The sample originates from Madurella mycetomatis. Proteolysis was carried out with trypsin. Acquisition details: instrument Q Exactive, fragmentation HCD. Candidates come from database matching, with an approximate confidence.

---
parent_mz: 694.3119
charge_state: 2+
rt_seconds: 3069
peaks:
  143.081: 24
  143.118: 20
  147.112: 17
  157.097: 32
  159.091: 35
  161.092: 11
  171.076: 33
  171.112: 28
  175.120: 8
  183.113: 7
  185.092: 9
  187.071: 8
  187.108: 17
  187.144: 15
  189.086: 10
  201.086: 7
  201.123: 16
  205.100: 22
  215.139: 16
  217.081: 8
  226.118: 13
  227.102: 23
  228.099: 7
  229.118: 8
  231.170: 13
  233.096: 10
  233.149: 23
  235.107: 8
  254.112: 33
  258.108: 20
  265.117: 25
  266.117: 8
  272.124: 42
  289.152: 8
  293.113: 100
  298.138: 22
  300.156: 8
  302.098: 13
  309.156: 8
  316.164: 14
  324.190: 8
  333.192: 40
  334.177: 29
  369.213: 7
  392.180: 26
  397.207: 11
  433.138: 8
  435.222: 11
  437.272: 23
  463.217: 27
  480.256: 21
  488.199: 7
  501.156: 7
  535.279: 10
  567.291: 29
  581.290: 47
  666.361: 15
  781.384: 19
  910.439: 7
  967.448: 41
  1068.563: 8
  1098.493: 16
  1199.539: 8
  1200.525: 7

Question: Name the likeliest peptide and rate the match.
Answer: STTMGEDVSFWK
ID confidence: 99%

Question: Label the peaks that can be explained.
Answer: b3-H2O 272.124 | y8 967.448 | y2 333.192 | immonium W 159.091 | b2-H2O 171.076 | int VSF 334.177 | y4 567.291 | y3 480.256 | y6 781.384 | y1 147.112 | y9 1098.493 | y5 666.361 | y2-NH3 316.164 | int GED 302.098 | a2 161.092 | b2 189.086 | y10 1199.539 | int MGED 433.138 | y7 910.439

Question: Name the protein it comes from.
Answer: Clathrin heavy chain (MMYC01_202947, A0A175WAT4), residues 104 to 115.

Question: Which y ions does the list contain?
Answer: y1, y2, y3, y4, y5, y6, y7, y8, y9 and y10.